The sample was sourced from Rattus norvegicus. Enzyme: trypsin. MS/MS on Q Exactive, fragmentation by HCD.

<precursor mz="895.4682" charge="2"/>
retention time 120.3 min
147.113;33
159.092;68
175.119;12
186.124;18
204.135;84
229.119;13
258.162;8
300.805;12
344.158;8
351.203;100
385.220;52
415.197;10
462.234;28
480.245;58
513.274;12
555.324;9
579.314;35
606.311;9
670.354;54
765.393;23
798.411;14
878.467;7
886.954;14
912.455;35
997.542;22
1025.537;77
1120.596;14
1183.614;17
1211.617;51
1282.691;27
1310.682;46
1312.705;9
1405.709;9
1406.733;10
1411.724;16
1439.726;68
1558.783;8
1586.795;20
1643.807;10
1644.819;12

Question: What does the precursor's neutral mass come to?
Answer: It comes to 1788.922 Da, via (m/z − 1.00728) × 2.

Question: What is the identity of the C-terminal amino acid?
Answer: Residue: lysine (K).

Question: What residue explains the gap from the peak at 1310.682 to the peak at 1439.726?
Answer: Gap: 129.044 | Match: glutamate (E) | Residue mass: 129.043

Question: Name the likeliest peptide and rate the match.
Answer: RLDGIDQNLWVEFGK
Assignment confidence: 99%
Other possibilities: none close

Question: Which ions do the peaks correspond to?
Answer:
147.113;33 y1
159.092;68 imm. W
175.119;12 unknown
186.124;18 y2-H2O
204.135;84 y2
229.119;13 LD internal
258.162;8 unknown
300.805;12 unknown
344.158;8 unknown
351.203;100 y3
385.220;52 b3
415.197;10 WVE internal
462.234;28 y4-H2O
480.245;58 y4
513.274;12 b9²⁺
555.324;9 b5
579.314;35 y5
606.311;9 b10²⁺
670.354;54 b6
765.393;23 y6
798.411;14 b7
878.467;7 unknown
886.954;14 prec-NH3²⁺
912.455;35 b8
997.542;22 a9
1025.537;77 b9
1120.596;14 unknown
1183.614;17 a10
1211.617;51 b10
1282.691;27 a11
1310.682;46 b11
1312.705;9 unknown
1405.709;9 y12
1406.733;10 unknown
1411.724;16 a12
1439.726;68 b12
1558.783;8 unknown
1586.795;20 b13
1643.807;10 b14
1644.819;12 b14 13C

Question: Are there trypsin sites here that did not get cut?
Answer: Uncut after R1; total 1.

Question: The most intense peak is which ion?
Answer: The ion y3 accounts for m/z 351.203: the last 3 residues (FGK), charge 1+.

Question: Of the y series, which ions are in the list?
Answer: y1, y2, y3, y4, y5, y6 and y12.